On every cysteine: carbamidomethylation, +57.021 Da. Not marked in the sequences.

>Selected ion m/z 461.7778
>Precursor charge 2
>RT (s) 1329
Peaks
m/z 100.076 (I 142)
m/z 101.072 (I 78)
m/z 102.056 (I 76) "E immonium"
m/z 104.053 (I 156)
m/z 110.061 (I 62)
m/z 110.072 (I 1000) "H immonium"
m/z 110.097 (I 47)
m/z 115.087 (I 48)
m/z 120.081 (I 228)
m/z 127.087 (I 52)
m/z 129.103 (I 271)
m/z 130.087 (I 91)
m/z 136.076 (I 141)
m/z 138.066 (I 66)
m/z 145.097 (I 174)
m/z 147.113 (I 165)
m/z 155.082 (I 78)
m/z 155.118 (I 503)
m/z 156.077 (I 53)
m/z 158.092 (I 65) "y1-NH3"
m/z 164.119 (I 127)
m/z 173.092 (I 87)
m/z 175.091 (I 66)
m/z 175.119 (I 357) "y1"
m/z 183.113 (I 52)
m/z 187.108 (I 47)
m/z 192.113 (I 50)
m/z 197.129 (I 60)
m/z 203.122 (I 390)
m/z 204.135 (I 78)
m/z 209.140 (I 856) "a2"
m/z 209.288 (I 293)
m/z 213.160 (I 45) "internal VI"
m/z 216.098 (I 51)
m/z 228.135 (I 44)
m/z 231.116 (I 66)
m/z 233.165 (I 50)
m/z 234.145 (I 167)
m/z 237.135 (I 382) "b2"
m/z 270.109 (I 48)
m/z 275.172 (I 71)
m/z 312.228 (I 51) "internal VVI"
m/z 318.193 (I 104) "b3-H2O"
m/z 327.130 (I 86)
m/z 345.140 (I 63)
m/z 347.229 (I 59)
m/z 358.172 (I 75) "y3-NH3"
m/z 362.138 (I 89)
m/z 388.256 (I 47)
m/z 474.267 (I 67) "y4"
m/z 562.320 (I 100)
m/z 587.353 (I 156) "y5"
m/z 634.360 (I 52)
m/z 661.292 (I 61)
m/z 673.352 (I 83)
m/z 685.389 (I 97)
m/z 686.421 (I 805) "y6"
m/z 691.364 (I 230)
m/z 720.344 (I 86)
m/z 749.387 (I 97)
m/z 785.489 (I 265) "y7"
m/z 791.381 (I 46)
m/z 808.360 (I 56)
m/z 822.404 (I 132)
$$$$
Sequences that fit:
- HVVIVAER, probability 0.99
Mods: none
Molecular formula: C41H71N13O11
Calculated monoisotopic mass: 921.5396 Da
Precursor mass error: +1.6 ppm
Matched intensity: 44%
Bonds covered: 5 of 7
Observed mass: 921.541 Da

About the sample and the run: Origin (species): Macrostomum lignano. Experimental condition: strain: DV1; material: tail tissue; extract: deglycosylated. Digestion of the proteins employed trypsin. Instrument = Q Exactive; fragmentation = HCD.